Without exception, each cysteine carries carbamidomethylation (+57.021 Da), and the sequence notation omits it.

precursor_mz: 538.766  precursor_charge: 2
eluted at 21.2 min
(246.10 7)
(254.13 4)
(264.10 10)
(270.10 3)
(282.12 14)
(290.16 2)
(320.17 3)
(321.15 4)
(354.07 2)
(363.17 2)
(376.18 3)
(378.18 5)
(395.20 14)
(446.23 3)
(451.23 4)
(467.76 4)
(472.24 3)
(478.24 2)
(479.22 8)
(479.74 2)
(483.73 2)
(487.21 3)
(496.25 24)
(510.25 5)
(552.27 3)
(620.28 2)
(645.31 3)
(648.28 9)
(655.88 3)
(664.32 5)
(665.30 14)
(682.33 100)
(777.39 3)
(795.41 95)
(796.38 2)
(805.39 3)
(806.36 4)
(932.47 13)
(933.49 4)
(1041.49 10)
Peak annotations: 496.25 y4, 795.41 y6 +LW, 932.47 y7 +H, 510.25 y8++ +S, 282.12 b3 +GSH, 395.20 b4 +L, 682.33 b6 +WT, 320.17 y2-H2O, 321.15 y2-NH3, 378.18 y3-NH3, 478.24 y4-H2O, 479.22 y4-NH3, 665.30 y5-NH3, 264.10 b3-H2O, 664.32 b6-H2O, 254.13 a3
Shortlist:
1. GSHLWTGYR, 99%
Mods: none
Molecular formula: C49H69N15O13
Calculated mass: 1075.5199 Da
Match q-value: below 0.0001
Measured neutral mass: 1075.517 Da

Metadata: The digest was prepared with trypsin. The peptides were measured on timsTOF Pro.